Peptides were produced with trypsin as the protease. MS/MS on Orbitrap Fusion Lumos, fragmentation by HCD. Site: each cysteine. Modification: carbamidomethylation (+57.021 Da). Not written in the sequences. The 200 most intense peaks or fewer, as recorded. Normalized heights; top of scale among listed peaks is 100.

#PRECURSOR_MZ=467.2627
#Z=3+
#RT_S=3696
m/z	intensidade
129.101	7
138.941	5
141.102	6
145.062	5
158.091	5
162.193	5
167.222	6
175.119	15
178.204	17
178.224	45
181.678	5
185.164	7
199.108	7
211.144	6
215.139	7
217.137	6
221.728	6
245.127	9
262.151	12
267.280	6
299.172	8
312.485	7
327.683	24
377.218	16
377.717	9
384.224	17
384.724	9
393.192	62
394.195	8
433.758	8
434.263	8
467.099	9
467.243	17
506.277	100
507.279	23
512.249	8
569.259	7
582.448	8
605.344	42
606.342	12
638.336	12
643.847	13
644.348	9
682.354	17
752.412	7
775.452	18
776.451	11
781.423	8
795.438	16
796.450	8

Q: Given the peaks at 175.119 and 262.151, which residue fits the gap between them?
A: With a residue mass of 87.032, serine (S) matches the gap of 87.032.

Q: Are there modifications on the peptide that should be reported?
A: Yes. Mods: a diglycine remnant of ubiquitin on K5.

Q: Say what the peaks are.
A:
175.12,y1+
262.15,y2+
393.19,y3+
506.28,y4+
605.34,y5+
775.45,y7+
643.85,y11++
211.14,b2+
682.35,b6+
795.44,b7+
158.09,y1-NH3+
245.13,y2-NH3+
512.25,internal-PGDK(gg)
394.20,y3+ isotope
507.28,y4+ isotope
606.34,y5+ isotope
644.35,y11++ isotope
776.45,y7+ isotope

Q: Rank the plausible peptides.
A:
#1 LPGDK(gg)GLVLMSR	99%

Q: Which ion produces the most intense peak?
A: m/z 506.277 is assigned as y4+, that is, the last 4 residues (LMSR), charge 1+.

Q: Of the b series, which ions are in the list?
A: b2, b6 and b7.

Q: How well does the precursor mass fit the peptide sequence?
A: The error is +0.7 ppm relative to the theoretical m/z of 467.2624.

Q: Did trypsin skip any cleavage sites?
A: Missed sites: 0.